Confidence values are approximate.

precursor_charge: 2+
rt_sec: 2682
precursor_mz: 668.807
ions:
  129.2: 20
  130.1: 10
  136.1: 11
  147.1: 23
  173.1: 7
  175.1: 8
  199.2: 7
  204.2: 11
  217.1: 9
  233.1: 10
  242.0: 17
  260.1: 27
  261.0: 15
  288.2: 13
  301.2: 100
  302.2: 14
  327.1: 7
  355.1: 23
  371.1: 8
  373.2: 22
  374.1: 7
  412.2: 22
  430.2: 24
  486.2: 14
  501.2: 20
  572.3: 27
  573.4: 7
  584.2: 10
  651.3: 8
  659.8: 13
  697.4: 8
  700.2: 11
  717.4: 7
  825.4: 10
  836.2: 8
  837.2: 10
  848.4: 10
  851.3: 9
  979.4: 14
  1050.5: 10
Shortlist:
1. DGSLIC[Trioxidation]QAAEPGK | very likely, 90%
Share of listed intensity explained: 67% | Precursor neutral mass: 1335.599 Da | Residues the ladder does not order: D1-G2
Fragment annotation: 301.2 (y3) | 260.1 (b3) | 572.3 (y6) | 430.2 (y4) | 147.1 (y1) | 355.1 (b4-H2O) | 412.2 (y4-H2O) | 373.2 (b4) | 501.2 (y5) | 129.2 (y1-H2O) | 242.0 (b3-H2O) | 486.2 (b5) | 659.8 (prec-H2O++) | 204.2 (y2) | 700.2 (y7) | 851.3 (y8) | 836.2 (b8) | 173.1 (b2) | 374.1 (b4 13C) | 573.4 (y6 13C)

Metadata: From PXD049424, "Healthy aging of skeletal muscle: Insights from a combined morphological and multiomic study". Sample: Homo sapiens. Recorded for this sample: material: skeletal muscle biopsy; clinical group: healthy (no neuromuscular disorder); extract: whole tissue protein lysate, tryptic digest. Digestion protease: trypsin. Instrument = Orbitrap Fusion Lumos; fragmentation = HCD. The fragment scans are low resolution (about ±0.5 m/z).